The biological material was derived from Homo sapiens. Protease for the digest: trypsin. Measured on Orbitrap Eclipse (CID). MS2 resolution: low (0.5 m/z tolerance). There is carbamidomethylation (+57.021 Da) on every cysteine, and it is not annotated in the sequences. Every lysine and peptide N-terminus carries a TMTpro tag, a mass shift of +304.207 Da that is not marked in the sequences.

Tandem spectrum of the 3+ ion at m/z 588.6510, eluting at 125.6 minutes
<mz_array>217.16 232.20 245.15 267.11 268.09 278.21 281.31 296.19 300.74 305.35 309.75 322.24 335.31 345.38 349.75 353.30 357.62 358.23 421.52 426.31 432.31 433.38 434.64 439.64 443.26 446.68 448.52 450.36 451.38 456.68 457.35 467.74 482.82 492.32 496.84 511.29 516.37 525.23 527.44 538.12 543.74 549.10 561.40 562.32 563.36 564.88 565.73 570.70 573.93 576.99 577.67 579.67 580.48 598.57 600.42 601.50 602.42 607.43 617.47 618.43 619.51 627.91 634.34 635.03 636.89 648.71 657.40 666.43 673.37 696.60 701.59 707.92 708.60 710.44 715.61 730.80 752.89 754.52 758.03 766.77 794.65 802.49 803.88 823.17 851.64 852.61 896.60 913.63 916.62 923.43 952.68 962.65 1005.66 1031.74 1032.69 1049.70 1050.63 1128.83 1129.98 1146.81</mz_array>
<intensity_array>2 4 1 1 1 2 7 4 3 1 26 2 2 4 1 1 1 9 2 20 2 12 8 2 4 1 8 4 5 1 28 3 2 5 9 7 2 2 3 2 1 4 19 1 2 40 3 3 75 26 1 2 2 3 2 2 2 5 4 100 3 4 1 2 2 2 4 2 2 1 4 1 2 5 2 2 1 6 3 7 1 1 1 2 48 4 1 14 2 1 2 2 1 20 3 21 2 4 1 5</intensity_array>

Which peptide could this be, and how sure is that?
1. QQGPPTPFDFLGR (prob. 99%)

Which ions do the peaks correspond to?
| m/z | ion |
|---|---|
| 232.20 | y2 |
| 309.75 | b3(2+) |
| 345.38 | y3 |
| 358.23 | b4(2+) |
| 426.31 | y7(2+) |
| 433.38 | b1 |
| 457.35 | b6(2+) |
| 492.32 | y4 |
| 496.84 | b7-H2O(2+) |
| 561.40 | b2 |
| 562.32 | b2 M+1 |
| 564.88 | y10-H2O(2+) |
| 573.93 | y10(2+) |
| 602.42 | y11(2+) |
| 607.43 | y5 |
| 618.43 | b3 |
| 619.51 | b3 M+1 |
| 627.91 | b9-H2O(2+) |
| 666.43 | y12(2+) |
| 710.44 | b10(2+) |
| 754.52 | y6 |
| 758.03 | b11-H2O(2+) |
| 851.64 | y7 |
| 852.61 | y7 M+1 |
| 913.63 | b6 |
| 952.68 | y8 |
| 1031.74 | y9-H2O |
| 1032.69 | y9-H2O M+1 |
| 1049.70 | y9 |
| 1050.63 | y9 M+1 |
| 1146.81 | y10 |